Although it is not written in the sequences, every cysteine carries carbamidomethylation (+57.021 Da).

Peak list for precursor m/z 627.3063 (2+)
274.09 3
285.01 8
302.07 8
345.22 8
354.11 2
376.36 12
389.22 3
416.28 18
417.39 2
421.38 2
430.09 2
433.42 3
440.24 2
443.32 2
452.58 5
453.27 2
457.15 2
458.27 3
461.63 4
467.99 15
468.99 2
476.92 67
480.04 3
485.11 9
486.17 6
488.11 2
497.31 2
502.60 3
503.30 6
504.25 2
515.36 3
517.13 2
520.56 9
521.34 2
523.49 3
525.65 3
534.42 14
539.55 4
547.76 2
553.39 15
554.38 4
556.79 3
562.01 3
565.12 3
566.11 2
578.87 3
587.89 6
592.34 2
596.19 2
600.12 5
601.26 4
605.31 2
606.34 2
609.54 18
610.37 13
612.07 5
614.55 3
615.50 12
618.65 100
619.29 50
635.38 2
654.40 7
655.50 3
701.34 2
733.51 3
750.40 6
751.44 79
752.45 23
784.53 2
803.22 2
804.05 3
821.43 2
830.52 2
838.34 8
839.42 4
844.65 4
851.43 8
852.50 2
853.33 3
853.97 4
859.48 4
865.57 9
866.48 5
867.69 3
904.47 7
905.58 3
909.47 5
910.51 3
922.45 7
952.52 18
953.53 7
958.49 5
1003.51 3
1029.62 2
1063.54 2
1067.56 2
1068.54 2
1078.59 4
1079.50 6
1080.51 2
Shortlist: {"WDSNPTHAGLR": 0.99}
Mods: none
Mass error: +2.5 ppm
Share of listed intensity explained: 68%
From protein: ESX-3 secretion system protein EccC3 (eccC3, P9WNA9)
Protein positions: 400-410
Peaks accounted for: a2+ (274.09), b2+ (302.07), y3+ (345.22), y7++ (376.36), b3+ (389.22), y4+ (416.28), y4+ isotope (417.39), y9-H2O++ (467.99), y9++ (476.92), b4-H2O+ (485.11), b4+ (503.30), b4+ isotope (504.25), y10++ (534.42), y5+ (553.39), y5+ isotope (554.38), prec-H2O++ (618.65), prec-NH3++ (619.29), y6+ (654.40), y6+ isotope (655.50), b6+ (701.34), y7-H2O+ (733.51), y7+ (751.44), y7+ isotope (752.45), b7-NH3+ (821.43), b7+ (838.34), b7+ isotope (839.42), y8+ (865.57), y8+ isotope (866.48), b8+ (909.47), b8+ isotope (910.51), y9+ (952.52), y9+ isotope (953.53), y10+ (1067.56), b10+ (1079.50), b10+ isotope (1080.51)

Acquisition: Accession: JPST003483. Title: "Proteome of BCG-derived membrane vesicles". Species sampled: Mycobacterium tuberculosis variant bovis BCG. The proteomes of membrane vesicles (extracellular vesicles) from Mycobacterium bovis BCG were compared between two culture conditions: static culture in Sauton's medium, used for vaccine production, and planktonic culture in Mueller-Hinton II broth. Two samples came from each condition. Sample details: strain: BCG; material: membrane vesicles; extract: SDS-PAGE in-gel tryptic digest. The enzyme used for digestion was trypsin. The peptides were measured on LTQ Orbitrap Velos Pro. The fragment scans are low resolution (about ±0.5 m/z).